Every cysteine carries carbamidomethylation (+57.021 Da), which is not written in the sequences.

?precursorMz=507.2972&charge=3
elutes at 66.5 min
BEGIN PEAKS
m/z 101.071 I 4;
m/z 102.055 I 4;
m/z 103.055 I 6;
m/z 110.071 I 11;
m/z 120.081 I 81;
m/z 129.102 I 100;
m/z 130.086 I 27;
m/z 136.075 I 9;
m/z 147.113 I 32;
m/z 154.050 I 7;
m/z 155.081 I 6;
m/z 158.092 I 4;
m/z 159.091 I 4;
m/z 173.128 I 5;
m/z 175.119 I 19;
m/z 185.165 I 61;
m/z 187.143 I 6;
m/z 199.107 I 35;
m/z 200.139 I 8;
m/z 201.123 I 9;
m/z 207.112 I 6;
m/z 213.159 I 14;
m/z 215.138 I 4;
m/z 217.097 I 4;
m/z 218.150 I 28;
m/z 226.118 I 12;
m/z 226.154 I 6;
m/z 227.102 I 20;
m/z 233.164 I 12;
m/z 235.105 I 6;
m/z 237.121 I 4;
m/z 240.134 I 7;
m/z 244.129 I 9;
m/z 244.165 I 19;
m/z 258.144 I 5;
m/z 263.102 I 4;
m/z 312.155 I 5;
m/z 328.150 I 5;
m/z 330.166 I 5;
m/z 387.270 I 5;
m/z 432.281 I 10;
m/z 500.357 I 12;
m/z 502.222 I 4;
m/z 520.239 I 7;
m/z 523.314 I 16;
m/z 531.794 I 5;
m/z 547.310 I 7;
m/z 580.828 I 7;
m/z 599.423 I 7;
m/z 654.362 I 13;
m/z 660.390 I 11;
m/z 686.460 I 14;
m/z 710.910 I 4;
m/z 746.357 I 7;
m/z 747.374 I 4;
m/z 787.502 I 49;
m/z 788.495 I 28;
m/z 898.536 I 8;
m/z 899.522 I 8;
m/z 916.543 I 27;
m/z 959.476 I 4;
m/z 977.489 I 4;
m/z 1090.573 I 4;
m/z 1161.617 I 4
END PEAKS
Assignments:
y1: 147.113
y2: 218.150
y4: 432.281
y5: 547.310
y6: 660.390
y7: 788.495
y9++: 523.314
y10++: 580.828
y11++: 654.362
y12++: 710.910
b2: 213.159
y1-H2O: 129.102
y1-NH3: 130.086
y2-H2O: 200.139
y2-NH3: 201.123
y8-H2O: 899.522
a2: 185.165
internal TI-CO: 187.143
internal TI: 215.138
internal FD-CO: 235.105
internal KE-H2O: 240.134
internal DK: 244.129
internal KE: 258.144
internal FD: 263.102
internal LDT-H2O: 312.155
internal LDT: 330.166
internal FDKE: 520.239
immonium E: 102.055
immonium F: 120.081
Proposed sequence: VLFDKEKLDTIAK [0.99]
PTMs: none; Molecular formula: C70H118N16O21; Error: +2.6 ppm; Backbone bonds with an ion: 10 of 12; Observed mass: 1518.870 Da

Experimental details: The sample material stems from Homo sapiens. Sample details: material: primary fibroblasts; treatment: interleukin 1-beta; extract: cytoplasmic fraction; method: Q Exactive, data-dependent, label-free. Protease for the digest: trypsin. The peptide ions were fragmented by HCD.